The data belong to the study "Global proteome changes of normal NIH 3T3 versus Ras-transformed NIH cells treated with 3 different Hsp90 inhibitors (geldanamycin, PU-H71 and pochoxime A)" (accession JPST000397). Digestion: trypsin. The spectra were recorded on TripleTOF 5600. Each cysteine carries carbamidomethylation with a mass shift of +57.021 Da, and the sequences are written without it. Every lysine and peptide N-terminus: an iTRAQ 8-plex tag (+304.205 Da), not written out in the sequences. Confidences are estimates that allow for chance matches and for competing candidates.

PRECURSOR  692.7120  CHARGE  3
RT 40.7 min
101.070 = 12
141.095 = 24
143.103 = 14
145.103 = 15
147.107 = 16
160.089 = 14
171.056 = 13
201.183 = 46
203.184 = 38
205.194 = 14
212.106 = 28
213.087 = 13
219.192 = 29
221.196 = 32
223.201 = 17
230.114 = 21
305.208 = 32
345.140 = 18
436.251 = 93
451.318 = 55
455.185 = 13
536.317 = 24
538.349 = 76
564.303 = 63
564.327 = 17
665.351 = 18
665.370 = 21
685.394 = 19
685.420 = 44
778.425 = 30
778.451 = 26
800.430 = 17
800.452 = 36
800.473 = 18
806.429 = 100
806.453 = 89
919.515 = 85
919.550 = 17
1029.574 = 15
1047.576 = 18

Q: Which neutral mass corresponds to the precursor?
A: The neutral mass is 2075.114 Da, from (m/z − 1.00728) × 3.

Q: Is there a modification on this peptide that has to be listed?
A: Negative.

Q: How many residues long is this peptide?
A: Number of residues: 12.

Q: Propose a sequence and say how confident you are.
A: MQELLQTQDFSK
Estimated confidence: 99%

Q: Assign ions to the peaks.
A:
b4	806.429
b1	436.251
b5	919.515
y2	538.349
b2	564.303
y1	451.318
y3	685.420
y4	800.452
a2	536.317
internal-QT	230.114
a3	665.351
b6	1047.576
internal-TQD	345.140
b6-H2O	1029.574
immonium Q	101.070

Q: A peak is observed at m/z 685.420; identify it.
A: m/z 685.420: y3, the last 3 residues (FSK), charge 1+.

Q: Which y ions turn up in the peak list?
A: y1, y2, y3 and y4.

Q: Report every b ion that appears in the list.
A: b1, b2, b4, b5 and b6.